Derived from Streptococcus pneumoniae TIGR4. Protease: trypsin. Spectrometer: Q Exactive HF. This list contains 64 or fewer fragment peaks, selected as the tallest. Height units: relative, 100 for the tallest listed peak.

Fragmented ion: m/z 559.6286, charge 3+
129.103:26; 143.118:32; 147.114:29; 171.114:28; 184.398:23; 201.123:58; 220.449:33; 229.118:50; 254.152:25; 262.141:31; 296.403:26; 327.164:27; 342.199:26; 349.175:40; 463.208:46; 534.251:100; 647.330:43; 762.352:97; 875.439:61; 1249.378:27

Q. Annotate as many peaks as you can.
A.
  147.11 y1
  262.14 y2
  349.18 y3
  463.21 y4
  534.25 y5
  647.33 y6
  762.35 y7
  875.44 y8
  171.11 b2
  129.10 y1-H2O
  254.15 b3-H2O
  143.12 a2
  201.12 internal LD-CO
  229.12 internal LD
  342.20 internal LDI

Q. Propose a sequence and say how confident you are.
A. VATATTASVLDIANSDK (confidence 0.99)

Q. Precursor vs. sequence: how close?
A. Computed m/z 559.6282, giving +0.7 ppm error.